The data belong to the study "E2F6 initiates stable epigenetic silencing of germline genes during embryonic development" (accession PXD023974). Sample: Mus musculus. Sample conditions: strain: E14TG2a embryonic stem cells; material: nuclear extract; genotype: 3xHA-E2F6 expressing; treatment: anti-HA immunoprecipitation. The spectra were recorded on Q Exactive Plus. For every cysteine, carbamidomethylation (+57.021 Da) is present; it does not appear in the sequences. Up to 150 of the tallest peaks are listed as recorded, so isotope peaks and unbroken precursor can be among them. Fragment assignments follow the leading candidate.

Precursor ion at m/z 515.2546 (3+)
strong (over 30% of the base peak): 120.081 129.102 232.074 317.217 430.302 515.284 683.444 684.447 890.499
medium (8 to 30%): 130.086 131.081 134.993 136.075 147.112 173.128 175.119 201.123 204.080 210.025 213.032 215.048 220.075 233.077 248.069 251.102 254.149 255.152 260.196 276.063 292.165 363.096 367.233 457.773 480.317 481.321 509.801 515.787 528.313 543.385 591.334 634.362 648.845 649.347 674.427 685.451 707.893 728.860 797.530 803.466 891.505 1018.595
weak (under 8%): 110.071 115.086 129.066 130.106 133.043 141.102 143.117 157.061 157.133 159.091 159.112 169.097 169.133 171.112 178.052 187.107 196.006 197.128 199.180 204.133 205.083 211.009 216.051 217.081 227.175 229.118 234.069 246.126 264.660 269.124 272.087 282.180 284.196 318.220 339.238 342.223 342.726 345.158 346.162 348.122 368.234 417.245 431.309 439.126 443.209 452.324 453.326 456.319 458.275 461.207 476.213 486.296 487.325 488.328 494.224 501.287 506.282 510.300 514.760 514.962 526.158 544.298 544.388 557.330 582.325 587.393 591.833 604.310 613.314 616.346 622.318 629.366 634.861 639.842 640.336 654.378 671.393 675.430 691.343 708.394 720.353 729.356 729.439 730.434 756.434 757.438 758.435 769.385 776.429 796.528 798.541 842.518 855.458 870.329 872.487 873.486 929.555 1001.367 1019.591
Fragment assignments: 129.102 [y1-18], 130.086 [y1-17], 130.106 [y1-18 13C], 133.043 [imm C(cam)], 136.075 [imm Y], 147.112 [y1], 159.112 [y3^2+], 220.075 [a2], 248.069 [b2], 260.196 [y2], 284.196 [int(LLG)], 317.217 [y3], 318.220 [y3 13C], 348.122 [int(SEM)], 363.096 [b3], 430.302 [y4], 431.309 [y4 13C], 439.126 [int(CDY)], 461.207 [int(SEML)], 476.213 [int(KSEM)], 494.224 [int(DYKS)], 501.287 [y9-17^2+], 509.801 [y9^2+], 510.300 [y9^2+ 13C], 526.158 [b4], 543.385 [y5], 544.388 [y5 13C], 582.325 [y10-18^2+], 591.334 [y10^2+], 591.833 [y10^2+ 13C], 639.842 [y11-18^2+], 640.336 [y11-17^2+], 648.845 [y11^2+], 649.347 [y11^2+ 13C], 674.427 [y6], 675.430 [y6 13C], 720.353 [y12-17^2+], 728.860 [y12^2+], 729.356 [y12^2+ 13C], 803.466 [y7], 870.329 [b7], 872.487 [y8-18], 873.486 [y8-18 13C], 890.499 [y8], 891.505 [y8 13C], 1001.367 [b8], 1018.595 [y9], 1019.591 [y9 13C]
Best candidate: SCDYKSEMLLGLK (confidence 99%)
Mods: only the fixed ones | Formula: C66H110N16O22S2 | Calculated monoisotopic mass: 1542.7422 Da | Backbone bonds with an ion: 12 of 12 | From protein: Shugoshin 2A (Sgo2a, Q7TSY8) | Measured neutral mass: 1542.742 Da | Residues the ladder does not order: none